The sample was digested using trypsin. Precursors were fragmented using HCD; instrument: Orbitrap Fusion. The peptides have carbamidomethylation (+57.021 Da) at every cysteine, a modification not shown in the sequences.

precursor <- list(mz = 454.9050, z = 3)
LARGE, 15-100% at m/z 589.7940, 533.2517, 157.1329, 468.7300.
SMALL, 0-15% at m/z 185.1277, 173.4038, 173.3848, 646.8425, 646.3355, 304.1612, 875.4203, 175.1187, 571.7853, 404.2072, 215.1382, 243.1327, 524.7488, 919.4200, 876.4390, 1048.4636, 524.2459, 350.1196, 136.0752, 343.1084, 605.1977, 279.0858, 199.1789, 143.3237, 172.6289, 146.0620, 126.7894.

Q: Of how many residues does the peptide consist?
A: It has 11 residues.

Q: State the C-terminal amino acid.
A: R (arginine).

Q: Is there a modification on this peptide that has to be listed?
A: Yes, namely deamidation on Q9.

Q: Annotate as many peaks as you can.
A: y1 +R at 175.1187 | y2 +E at 304.1612 | y6++ at 404.2072 | y7++ +E at 468.7300 | y8++ +E at 533.2517 | y9++ +L at 589.7940 | y10++ +L at 646.3355 | b2 +AL at 185.1277 | y7-NH3 at 919.4200 | y8-NH3 at 1048.4636 | y8-H2O++ at 524.2459 | a2 at 157.1329 | internal LE-CO at 215.1382 | internal LE at 243.1327 | y8-H2O++ isotope at 524.7488 | y10++ isotope at 646.8425

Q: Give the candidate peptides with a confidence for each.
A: ALLEEAFRQ[Deamidated]ER, fairly high, 95%

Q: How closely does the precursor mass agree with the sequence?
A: That is an error of -0.6 ppm, since the calculated m/z is 454.9053.

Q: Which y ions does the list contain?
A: y1, y2, y6, y7, y8, y9 and y10.

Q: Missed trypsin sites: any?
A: Missed after R8; count 1.

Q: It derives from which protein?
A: Putative glutamine amidotransferasec (FEAC_25160, A0A0D8FS27), residues 97 to 107.